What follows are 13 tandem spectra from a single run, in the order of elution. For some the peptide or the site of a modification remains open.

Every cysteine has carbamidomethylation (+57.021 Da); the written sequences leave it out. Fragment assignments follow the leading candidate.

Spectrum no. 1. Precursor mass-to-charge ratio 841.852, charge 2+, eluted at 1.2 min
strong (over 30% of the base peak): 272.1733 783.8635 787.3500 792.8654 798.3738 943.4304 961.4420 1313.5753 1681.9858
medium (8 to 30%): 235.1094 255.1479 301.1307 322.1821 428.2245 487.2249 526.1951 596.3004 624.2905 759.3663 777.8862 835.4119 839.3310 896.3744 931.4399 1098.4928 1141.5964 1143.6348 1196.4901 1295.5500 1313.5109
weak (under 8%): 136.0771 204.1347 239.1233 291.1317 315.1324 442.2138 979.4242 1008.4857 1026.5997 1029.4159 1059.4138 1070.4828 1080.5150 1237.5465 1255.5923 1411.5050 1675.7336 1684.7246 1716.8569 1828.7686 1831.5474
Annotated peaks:
- y2, 272.1733
- y4, 526.1951
- y7, 839.3310
- y9, 1059.4138
- y10, 1196.4901
- y11, 1295.5500
- b5, 487.2249
- b6, 624.2905
- b7, 787.3500
- b13, 1411.5050
- y2-NH3, 255.1479
- y4-H3PO4, 428.2245
- y8-H3PO4, 798.3738
- y9-H3PO4, 961.4420
- y10-H3PO4, 1098.4928
- b13-H3PO4, 1313.5753
- prec-H3PO4^2, 792.8654
- int HY, 301.1307
- imm. Y, 136.0771
Peptide candidates:
#1 WGSGVHYGPSESS[Phospho]PR	90%
#2 WGSGVHYGPSES[Phospho]SPR	10%
These differ only in where the modification sits.
Neutral mass: 1681.689 Da

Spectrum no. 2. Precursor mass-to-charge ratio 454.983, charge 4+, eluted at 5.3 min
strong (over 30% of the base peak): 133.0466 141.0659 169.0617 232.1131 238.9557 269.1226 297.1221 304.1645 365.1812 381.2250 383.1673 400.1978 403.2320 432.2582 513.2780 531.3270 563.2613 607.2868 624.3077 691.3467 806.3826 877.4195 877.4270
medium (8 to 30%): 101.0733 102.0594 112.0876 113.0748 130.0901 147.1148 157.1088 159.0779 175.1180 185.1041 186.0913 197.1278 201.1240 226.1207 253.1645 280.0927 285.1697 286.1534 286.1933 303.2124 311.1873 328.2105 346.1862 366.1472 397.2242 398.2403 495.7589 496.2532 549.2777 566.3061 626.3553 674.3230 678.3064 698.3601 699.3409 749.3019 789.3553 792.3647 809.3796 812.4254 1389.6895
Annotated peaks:
- y1, 147.1148
- y2, 303.2124
- y3, 432.2582
- y4, 531.3270
- y5, 691.3467
- y5^2, 346.1862
- y6, 806.3826
- y7, 877.4195
- y8^2, 495.7589
- y11, 1389.6895
- y5-NH3, 674.3230
- y6-NH3, 789.3553
- b2-H2O, 169.0617
- b3-H2O, 297.1221
- b5-H2O, 566.3061
- b7-H2O, 809.3796
- a2, 159.0779
- int RQD, 400.1978
- int LRQD, 513.2780
- imm. R-NH3, 112.0876
Peptide candidates:
#1 EGQLRQDLADCVERK	90%
Neutral mass: 1815.903 Da

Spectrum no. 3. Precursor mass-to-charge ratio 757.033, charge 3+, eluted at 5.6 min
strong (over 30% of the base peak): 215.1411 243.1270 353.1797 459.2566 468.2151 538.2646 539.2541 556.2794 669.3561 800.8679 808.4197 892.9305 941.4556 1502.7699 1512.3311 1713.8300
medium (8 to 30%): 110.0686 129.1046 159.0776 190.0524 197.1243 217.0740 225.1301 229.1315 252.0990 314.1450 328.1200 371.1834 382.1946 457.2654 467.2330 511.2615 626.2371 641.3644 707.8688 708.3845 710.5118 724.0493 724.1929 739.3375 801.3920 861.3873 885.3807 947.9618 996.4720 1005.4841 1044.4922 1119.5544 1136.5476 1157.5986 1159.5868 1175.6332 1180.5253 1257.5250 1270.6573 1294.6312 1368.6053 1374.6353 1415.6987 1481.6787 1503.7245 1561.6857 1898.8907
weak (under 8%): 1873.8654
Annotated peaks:
- y4, 459.2566
- y6, 739.3375
- y14^2, 800.8679
- y15, 1713.8300
- y16^2, 892.9305
- y17, 1898.8907
- b5, 556.2794
- b6, 669.3561
- b13, 1374.6353
- y6-H3PO4, 641.3644
- y12-NH3, 1368.6053
- y14-H3PO4, 1502.7699
- y15-H3PO4^2, 808.4197
- b3-H2O, 353.1797
- b4-NH3, 468.2151
- b5-H2O, 538.2646
- a2, 215.1411
- int QNA, 314.1450
Peptide candidates:
#1 ELQNALSQQSSSTRLS[Phospho]PQSK	90%
Neutral mass: 2268.077 Da

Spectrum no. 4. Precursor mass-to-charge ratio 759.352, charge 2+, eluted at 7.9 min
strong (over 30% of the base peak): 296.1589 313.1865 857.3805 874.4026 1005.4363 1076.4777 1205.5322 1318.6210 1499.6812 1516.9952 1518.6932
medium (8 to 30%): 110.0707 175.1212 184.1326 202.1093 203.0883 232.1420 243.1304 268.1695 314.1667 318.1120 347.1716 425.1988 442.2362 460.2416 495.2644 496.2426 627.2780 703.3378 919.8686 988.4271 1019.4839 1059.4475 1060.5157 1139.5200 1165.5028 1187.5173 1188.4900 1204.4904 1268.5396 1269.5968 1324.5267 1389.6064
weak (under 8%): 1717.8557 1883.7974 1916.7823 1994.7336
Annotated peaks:
- y1, 175.1212
- y2, 232.1420
- y3, 347.1716
- y6, 703.3378
- y8, 874.4026
- y9, 1005.4363
- y10, 1076.4777
- y11, 1205.5322
- y12, 1318.6210
- b3, 313.1865
- b4, 442.2362
- y8-NH3, 857.3805
- y9-NH3, 988.4271
- y10-NH3, 1059.4475
- y11-H2O, 1187.5173
- y11-NH3, 1188.4900
- b3-NH3, 296.1589
- b4-NH3, 425.1988
- b5-H2O, 495.2644
- b5-NH3, 496.2426
- b6-NH3, 627.2780
- b12-H2O, 1268.5396
- int AM, 203.0883
Peptide candidates:
#1 QAIEAMNGQDLDGR	99%
Neutral mass: 1516.689 Da

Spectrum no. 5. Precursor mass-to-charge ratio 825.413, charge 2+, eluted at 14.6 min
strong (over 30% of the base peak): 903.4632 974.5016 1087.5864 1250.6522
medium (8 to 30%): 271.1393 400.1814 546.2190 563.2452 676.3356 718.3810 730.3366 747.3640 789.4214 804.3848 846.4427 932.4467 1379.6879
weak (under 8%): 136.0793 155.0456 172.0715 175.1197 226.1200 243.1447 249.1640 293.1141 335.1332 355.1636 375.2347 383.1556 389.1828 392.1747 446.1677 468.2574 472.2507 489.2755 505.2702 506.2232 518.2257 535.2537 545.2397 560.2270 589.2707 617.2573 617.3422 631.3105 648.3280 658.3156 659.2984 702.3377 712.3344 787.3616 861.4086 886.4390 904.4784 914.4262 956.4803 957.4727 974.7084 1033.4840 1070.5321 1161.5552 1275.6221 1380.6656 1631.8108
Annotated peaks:
- y1, 175.1197
- y3, 375.2347
- y4, 489.2755
- y5, 617.3422
- y6, 718.3810
- y7, 789.4214
- y8, 846.4427
- y9, 903.4632
- y10, 974.5016
- y11, 1087.5864
- y12, 1250.6522
- y13, 1379.6879
- b2, 172.0715
- b3, 271.1393
- b4, 400.1814
- b5, 563.2452
- b6, 676.3356
- b7, 747.3640
- b8, 804.3848
- b9, 861.4086
- b10, 932.4467
- b11, 1033.4840
- b12, 1161.5552
- y4-NH3, 472.2507
- y9-NH3, 886.4390
- y10-H2O, 956.4803
- y10-NH3, 957.4727
- b2-NH3, 155.0456
- b4-NH3, 383.1556
- b5-H2O, 545.2397
- b5-NH3, 546.2190
- b6-H2O, 658.3156
- b6-NH3, 659.2984
- b7-NH3, 730.3366
- b8-NH3, 787.3616
- b10-H2O, 914.4262
- a3, 243.1447
- a5, 535.2537
- int EY, 293.1141
- int NVEY, 506.2232
Peptide candidates:
#1 GNVEYIAGGATQNSIR	99%
Neutral mass: 1648.811 Da

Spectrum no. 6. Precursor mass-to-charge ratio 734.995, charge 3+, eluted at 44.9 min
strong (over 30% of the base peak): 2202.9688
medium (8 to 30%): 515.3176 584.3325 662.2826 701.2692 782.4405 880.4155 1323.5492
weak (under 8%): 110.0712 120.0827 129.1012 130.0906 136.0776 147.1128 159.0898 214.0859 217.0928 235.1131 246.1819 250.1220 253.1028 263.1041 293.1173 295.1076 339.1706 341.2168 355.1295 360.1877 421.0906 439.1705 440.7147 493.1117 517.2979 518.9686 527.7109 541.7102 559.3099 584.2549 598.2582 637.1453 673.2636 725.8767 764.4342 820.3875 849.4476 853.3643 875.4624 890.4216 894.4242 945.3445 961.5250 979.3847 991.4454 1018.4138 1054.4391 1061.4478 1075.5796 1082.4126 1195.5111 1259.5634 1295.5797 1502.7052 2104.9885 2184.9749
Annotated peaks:
- y1, 147.1128
- y2, 246.1819
- y5, 515.3176
- y8, 880.4155
- y8^2, 440.7147
- y13, 1502.7052
- y14^2, 820.3875
- b2, 263.1041
- b5, 701.2692
- b7, 945.3445
- b8, 1082.4126
- b8^2, 541.7102
- b9, 1195.5111
- b9^2, 598.2582
- b10, 1323.5492
- b10^2, 662.2826
- y1-H2O, 129.1012
- y6-H3PO4, 584.3325
- y8-H3PO4, 782.4405
- y9-NH3, 991.4454
- b8-CH4SO, 1018.4138
- b10-CH4SO, 1259.5634
- prec, 2202.9688
- int WDH, 439.1705
- imm. H, 110.0712
- imm. F, 120.0827
- imm. W, 159.0898
Peptide candidates:
#1 FDWDHPM[Oxidation]HLQPTS[Phospho]PTAVK	95%
Neutral mass: 2201.963 Da

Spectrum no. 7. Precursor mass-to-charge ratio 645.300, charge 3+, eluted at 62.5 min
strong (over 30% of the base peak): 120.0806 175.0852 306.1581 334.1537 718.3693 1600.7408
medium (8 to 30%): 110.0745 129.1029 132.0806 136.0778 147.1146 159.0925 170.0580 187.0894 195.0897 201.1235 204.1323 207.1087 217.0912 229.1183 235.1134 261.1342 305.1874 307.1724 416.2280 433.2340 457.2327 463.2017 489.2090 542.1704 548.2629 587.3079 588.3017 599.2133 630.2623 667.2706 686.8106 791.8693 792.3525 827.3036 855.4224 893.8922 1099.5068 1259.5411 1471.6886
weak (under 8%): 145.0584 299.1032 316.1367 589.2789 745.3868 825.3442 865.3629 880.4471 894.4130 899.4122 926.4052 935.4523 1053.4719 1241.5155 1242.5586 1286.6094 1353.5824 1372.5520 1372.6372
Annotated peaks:
- y1, 147.1146
- y2, 204.1323
- y3, 305.1874
- y4, 433.2340
- y5, 548.2629
- y7, 718.3693
- y8, 855.4224
- y10, 1099.5068
- y11, 1259.5411
- y11^2, 630.2623
- y12, 1372.6372
- y12^2, 686.8106
- y13, 1471.6886
- y14, 1600.7408
- y15^2, 893.8922
- b2, 334.1537
- b3, 463.2017
- y1-H2O, 129.1029
- y11-H2O, 1241.5155
- y14-H2O^2, 791.8693
- y14-NH3^2, 792.3525
- a2, 306.1581
- int EV-CO, 201.1235
- int EV, 229.1183
- imm. F, 120.0806
- imm. W, 159.0925
Peptide candidates:
#1 FWEVICDEHGIDQTGK	90%
Neutral mass: 1932.878 Da

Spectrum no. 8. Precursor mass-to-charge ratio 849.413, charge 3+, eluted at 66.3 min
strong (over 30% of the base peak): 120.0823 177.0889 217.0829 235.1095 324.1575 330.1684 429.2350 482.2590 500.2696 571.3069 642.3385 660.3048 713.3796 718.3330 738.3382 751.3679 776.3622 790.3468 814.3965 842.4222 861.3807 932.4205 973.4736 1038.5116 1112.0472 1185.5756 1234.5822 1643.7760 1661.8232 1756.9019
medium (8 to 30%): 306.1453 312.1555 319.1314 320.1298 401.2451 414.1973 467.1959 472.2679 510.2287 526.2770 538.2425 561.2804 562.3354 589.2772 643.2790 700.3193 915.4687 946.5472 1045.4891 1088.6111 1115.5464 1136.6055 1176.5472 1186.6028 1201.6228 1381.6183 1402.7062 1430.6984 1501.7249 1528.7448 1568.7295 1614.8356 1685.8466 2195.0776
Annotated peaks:
- y2, 177.0889
- y3, 324.1575
- y6, 643.2790
- y7, 790.3468
- y8, 861.3807
- y9, 932.4205
- y10, 1045.4891
- b2, 217.0829
- b3, 330.1684
- b4, 429.2350
- b5, 500.2696
- b6, 571.3069
- b7, 642.3385
- b8, 713.3796
- b9, 842.4222
- b12, 1234.5822
- b14, 1430.6984
- b15, 1501.7249
- b15^2, 751.3679
- b16, 1614.8356
- b17, 1685.8466
- b18, 1756.9019
- b21^2, 1038.5116
- b22^2, 1112.0472
- b23^2, 1185.5756
- y3-H2O, 306.1453
- y5-H2O, 510.2287
- b3-H2O, 312.1555
- b5-H2O, 482.2590
- b12-H3PO4, 1136.6055
- b23-H2O^2, 1176.5472
- a14, 1402.7062
- int FS, 235.1095
- int FDGF, 467.1959
- int PKS[Phospho]PV, 589.2772
- imm. F, 120.0823
Peptide candidates:
#1 SELVAAAAEPKS[Phospho]PVALAAFDGFFSA	99%
Neutral mass: 2545.217 Da

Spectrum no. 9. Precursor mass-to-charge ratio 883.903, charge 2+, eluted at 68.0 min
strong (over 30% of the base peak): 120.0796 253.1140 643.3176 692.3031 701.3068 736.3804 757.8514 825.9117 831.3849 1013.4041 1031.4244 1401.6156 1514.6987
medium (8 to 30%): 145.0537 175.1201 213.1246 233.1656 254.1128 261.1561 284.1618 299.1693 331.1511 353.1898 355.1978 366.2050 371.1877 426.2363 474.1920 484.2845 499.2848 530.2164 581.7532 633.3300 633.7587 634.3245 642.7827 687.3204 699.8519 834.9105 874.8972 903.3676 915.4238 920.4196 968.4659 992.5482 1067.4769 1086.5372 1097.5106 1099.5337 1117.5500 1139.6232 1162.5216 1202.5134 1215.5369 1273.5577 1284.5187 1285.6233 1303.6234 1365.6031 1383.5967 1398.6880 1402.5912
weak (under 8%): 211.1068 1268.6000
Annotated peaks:
- y3, 366.2050
- y9, 992.5482
- y10, 1139.6232
- b9, 903.3676
- b10, 1031.4244
- b14, 1401.6156
- b14^2, 701.3068
- b15, 1514.6987
- b15^2, 757.8514
- b16^2, 831.3849
- b7-H3PO4, 530.2164
- b10-H2O, 1013.4041
- b13-H2O, 1284.5187
- b14-H3PO4, 1303.6234
- b14-H2O, 1383.5967
- b14-H2O^2, 692.3031
- prec-H3PO4^2, 834.9105
- prec-H2O^2, 874.8972
- imm. F, 120.0796
Peptide candidates:
#1 AGASS[Phospho]SSFKQPSSVIFS	35%
#2 AGAS[Phospho]SSSFKQPSSVIFS	30%
#3 AGASSS[Phospho]SFKQPSSVIFS	20%
#4 AGASSSS[Phospho]FKQPSSVIFS	10%
These differ only in where the modification sits.
Neutral mass: 1765.791 Da

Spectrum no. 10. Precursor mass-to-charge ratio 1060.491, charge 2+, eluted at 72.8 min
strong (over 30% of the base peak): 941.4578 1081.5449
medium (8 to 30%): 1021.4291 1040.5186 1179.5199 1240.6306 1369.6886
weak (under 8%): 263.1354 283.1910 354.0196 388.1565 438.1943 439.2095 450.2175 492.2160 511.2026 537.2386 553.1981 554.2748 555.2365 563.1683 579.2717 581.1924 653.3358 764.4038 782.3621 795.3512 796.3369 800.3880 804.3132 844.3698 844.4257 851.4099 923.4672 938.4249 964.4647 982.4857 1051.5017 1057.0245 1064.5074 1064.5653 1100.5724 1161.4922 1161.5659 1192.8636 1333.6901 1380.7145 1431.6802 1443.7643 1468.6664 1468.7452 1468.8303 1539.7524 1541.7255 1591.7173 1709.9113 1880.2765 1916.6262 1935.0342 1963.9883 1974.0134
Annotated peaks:
- y5, 579.2717
- y9, 941.4578
- y10, 1040.5186
- y12, 1240.6306
- y13, 1369.6886
- y14, 1468.7452
- y17, 1709.9113
- b5, 581.1924
- b11, 1179.5199
- b15, 1541.7255
- b7-H3PO4, 653.3358
- b8-H3PO4, 782.3621
- b10-H3PO4, 982.4857
- b11-H3PO4, 1081.5449
- b15-H3PO4, 1443.7643
- a5, 553.1981
- prec-H2O^2, 1051.5017
Peptide candidates:
#1 S[Phospho]ENGLAVESIVPPPASSEEK	90%
Neutral mass: 2118.967 Da

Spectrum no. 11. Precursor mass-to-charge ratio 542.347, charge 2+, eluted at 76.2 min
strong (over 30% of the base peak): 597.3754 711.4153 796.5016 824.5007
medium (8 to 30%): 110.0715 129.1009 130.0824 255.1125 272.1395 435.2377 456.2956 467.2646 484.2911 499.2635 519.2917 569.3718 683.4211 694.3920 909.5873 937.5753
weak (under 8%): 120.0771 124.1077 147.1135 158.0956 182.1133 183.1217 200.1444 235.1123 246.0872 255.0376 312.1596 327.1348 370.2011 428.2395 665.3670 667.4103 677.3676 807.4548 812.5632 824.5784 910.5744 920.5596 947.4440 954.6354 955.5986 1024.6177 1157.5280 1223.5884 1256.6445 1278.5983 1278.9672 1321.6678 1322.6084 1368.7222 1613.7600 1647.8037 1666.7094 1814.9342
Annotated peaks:
- y1, 147.1135
- y7, 812.5632
- b2, 272.1395
- b4, 484.2911
- b5, 597.3754
- b6, 711.4153
- b7, 824.5007
- b8, 937.5753
- y8-H2O, 909.5873
- y8-NH3, 910.5744
- b2-NH3, 255.1125
- b4-NH3, 467.2646
- b6-NH3, 694.3920
- b8-NH3, 920.5596
- a4, 456.2956
- a6, 683.4211
- a7, 796.5016
Peptide candidates:
#1 RDVLLNLLK	99%
Neutral mass: 1082.679 Da

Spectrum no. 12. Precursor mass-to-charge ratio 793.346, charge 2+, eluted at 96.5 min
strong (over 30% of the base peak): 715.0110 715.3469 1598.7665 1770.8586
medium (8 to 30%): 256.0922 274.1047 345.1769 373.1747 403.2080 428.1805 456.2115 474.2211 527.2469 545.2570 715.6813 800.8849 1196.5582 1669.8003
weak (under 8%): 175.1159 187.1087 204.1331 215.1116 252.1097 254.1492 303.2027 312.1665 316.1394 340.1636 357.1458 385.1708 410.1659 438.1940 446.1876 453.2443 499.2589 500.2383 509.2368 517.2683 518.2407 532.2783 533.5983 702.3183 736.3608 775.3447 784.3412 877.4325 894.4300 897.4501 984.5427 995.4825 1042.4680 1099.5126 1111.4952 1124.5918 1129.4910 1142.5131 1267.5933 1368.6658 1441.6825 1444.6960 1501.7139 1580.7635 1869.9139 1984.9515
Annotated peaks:
- y2, 204.1331
- y3, 303.2027
- y7, 736.3608
- y9, 894.4300
- y10, 995.4825
- y11, 1142.5131
- y2-NH3, 187.1087
- prec-H2O^2, 784.3412
Peptide candidates:
#1 EADQM[Oxidation]TGTGFNDVGK	90%
Neutral mass: 1584.677 Da

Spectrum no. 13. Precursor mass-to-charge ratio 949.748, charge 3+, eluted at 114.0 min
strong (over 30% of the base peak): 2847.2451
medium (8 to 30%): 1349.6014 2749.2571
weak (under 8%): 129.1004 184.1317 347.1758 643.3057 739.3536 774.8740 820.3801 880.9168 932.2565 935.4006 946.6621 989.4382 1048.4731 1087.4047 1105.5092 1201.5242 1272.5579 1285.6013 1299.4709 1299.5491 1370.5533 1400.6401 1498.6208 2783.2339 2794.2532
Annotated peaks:
- y7, 820.3801
- y8, 935.4006
- y9, 1048.4731
- y10, 1105.5092
- y12, 1349.6014
- y13^2, 739.3536
- y14^2, 774.8740
- y16^2, 880.9168
- b4, 347.1758
- b11, 1087.4047
- b14, 1370.5533
- b15, 1498.6208
- b25^2, 1272.5579
- y12-CH4SO, 1285.6013
- b11-H3PO4, 989.4382
- b13-H3PO4, 1201.5242
- b15-H3PO4, 1400.6401
- prec, 2847.2451
Peptide candidates:
#1 AFGASSAGDRS[Phospho]PDAKPM[Oxidation]GLDAQTSEER	50%
#2 AFGAS[Phospho]SAGDRSPDAKPM[Oxidation]GLDAQTSEER	20%
#3 AFGASS[Phospho]AGDRSPDAKPM[Oxidation]GLDAQTSEER	20%
These differ only in where the modification sits.
Neutral mass: 2846.222 Da

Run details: Sample conditions: organism: Hordeum vulgare; strain: Golden Promise; material: embryo; extract: phosphopeptide enrichment (HAMMOC, titania). The enzyme used for digestion was trypsin. Instrument of acquisition: TripleTOF 5600.